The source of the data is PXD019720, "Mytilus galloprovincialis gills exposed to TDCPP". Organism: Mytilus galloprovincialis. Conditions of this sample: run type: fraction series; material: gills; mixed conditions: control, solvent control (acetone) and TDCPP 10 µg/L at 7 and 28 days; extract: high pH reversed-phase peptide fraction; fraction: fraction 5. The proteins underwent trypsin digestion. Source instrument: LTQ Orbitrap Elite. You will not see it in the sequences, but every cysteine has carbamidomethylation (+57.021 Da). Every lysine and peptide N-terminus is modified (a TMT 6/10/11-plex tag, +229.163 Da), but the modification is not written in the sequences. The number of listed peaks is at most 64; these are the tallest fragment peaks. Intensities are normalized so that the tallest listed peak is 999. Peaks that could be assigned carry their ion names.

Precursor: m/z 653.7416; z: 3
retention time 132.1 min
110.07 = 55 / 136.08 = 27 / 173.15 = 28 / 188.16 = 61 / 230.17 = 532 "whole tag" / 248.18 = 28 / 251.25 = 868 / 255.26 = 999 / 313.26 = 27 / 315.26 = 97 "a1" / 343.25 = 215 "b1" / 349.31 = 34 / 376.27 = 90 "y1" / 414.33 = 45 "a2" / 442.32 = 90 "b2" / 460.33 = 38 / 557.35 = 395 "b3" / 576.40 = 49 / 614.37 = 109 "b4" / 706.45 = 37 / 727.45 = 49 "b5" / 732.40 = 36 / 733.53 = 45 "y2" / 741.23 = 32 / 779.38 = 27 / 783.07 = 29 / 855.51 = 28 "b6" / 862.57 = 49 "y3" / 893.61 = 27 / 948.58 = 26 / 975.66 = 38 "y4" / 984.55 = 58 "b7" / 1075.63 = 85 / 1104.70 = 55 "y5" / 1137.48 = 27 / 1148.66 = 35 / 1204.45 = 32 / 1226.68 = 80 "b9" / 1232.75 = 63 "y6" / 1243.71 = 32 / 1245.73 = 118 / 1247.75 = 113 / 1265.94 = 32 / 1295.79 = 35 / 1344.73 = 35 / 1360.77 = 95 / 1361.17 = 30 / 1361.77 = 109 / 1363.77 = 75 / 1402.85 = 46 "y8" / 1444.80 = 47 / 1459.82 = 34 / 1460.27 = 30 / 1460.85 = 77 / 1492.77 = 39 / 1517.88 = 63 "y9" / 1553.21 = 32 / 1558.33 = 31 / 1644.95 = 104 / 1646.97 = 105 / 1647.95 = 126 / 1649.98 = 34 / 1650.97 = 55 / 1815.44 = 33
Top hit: LVN(deam)GIQELEKK
Est. probability: 0.99
Modified residues: deamidation on N3 | Formula: C80[13C]12H158N17[15N]3O25 | Precursor mass error: +0.5 ppm | Explained intensity: 35% | Backbone bonds with an ion: 10 of 10 | From protein: Arginine kinase (MGAL_10B039074, A0A8B6G3L2) | Species: Mytilus galloprovincialis | Neutral mass: 1958.203 Da